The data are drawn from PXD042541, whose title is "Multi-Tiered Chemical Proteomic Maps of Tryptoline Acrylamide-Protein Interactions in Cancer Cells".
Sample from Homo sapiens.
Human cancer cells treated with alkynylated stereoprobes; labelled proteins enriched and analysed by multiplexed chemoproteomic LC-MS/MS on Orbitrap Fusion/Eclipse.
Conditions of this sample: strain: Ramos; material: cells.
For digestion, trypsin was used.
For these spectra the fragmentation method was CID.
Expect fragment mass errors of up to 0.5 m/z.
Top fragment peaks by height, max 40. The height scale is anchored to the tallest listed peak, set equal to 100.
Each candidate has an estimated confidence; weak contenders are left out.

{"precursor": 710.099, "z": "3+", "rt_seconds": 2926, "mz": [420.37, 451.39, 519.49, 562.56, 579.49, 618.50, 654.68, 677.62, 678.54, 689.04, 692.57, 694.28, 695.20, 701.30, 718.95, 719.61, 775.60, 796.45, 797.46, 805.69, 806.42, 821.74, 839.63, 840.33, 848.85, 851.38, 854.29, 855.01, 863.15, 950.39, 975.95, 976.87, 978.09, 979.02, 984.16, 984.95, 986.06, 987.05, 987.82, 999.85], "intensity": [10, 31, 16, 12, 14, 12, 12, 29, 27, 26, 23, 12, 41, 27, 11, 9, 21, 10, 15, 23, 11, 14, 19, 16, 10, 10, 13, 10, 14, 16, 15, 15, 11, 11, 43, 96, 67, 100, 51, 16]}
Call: [+304.2071]-VDELNK[+304.2071]EIQK[+304.2071]
Conf.: 0.99
Alternatives: none close
Formula: C76[13C]21H165N17[15N]6O28; Theoretical neutral mass: 2127.2721 Da; Backbone bonds with an ion: 6 of 9; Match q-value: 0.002; Protein match: Formin-binding protein 1 (FNBP1, Q96RU3); Protein positions: 418-427; Observed mass: 2127.275 Da; Order not fixed by the main ion series: E3-K6
Matched peaks: 451.39 = y1 | 579.49 = y2 | 692.57 = y3 | 821.74 = y4 | 805.69 = y8 2+ | 863.15 = y9 2+ | 519.49 = b2 | 654.68 = b6 2+ | 718.95 = b7 2+ | 775.60 = b8 2+ | 839.63 = b9 2+